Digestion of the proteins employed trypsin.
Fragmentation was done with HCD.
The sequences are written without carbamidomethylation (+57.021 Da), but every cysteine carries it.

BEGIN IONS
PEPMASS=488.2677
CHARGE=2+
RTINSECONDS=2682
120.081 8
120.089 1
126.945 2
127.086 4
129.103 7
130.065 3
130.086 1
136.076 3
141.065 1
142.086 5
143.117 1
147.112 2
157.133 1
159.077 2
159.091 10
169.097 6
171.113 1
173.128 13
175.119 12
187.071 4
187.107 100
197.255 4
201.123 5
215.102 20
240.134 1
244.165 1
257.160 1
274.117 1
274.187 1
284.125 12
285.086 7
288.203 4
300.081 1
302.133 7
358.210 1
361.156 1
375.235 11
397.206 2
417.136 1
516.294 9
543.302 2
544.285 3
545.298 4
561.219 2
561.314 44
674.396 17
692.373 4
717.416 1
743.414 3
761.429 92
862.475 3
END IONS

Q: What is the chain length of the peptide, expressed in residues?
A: A total of 8 residues.

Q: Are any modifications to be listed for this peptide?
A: None to report.

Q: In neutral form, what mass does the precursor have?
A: Evaluating 2 × (m/z − 1.00728) gives 974.521 Da.

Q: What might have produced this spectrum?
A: DVSLWTVR
Assignment confidence: 99%

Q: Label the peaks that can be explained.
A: 187.107 -> a2 | 761.429 -> y6 | 561.314 -> y4 | 215.102 -> b2 | 674.396 -> y5 | 173.128 -> int(SL-CO) | 175.119 -> y1 | 284.125 -> b3-H2O | 375.235 -> y3 | 159.091 -> Imm-W | 302.133 -> b3 | 201.123 -> int(SL) | 743.414 -> y6-H2O | 544.285 -> y4-NH3 | 543.302 -> y4-H2O | 397.206 -> b4-H2O | 274.187 -> y2 | 257.160 -> y2-NH3 | 358.210 -> y3-NH3

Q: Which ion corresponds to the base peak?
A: The peak at m/z 187.107 belongs to a2, i.e. the first 2 residues (DV), charge 1+, minus CO.

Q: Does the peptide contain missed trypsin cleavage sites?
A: None.

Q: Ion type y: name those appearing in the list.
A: y1, y2, y3, y4, y5 and y6.